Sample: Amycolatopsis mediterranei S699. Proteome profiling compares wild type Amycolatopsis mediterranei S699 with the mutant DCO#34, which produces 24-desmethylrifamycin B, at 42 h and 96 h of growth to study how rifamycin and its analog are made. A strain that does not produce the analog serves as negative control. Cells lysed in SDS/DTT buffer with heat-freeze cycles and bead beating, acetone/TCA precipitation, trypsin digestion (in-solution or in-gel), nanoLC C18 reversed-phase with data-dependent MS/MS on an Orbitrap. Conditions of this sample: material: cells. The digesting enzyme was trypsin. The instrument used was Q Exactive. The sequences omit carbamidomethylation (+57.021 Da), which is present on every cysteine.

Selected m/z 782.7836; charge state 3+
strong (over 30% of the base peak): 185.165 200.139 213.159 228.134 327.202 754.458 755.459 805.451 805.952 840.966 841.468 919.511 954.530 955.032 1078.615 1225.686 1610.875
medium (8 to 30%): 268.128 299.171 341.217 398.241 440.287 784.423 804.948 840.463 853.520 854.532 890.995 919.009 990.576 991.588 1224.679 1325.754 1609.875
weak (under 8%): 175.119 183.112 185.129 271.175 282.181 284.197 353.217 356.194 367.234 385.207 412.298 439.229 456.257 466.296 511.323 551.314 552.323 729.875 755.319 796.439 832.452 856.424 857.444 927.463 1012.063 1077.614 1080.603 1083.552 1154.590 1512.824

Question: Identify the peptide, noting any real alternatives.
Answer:
- VLNLAGVAPSTVFSHVPLANALR (prob. 0.99)

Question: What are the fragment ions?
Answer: 175.119 is y1 | 185.165 is a2 | 213.159 is b2 | 228.134 is AGV internal | 271.175 is y2-NH3 | 282.181 is PLA internal | 299.171 is NLA internal | 327.202 is b3 | 341.217 is LNL internal | 356.194 is NLAG internal | 385.207 is PSTV internal | 440.287 is b4 | 456.257 is y4-NH3 | 511.323 is b5 | 551.314 is b6-NH3 | 754.458 is y7 | 796.439 is y15-NH3++ | 804.948 is y15++ | 840.463 is y16++ | 853.520 is y8 | 990.576 is y9 | 1077.614 is y10 | 1224.679 is y11

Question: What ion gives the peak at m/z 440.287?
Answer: The peak at m/z 440.287 is the ion b4, which here means the first 4 residues (VLNL), charge 1+.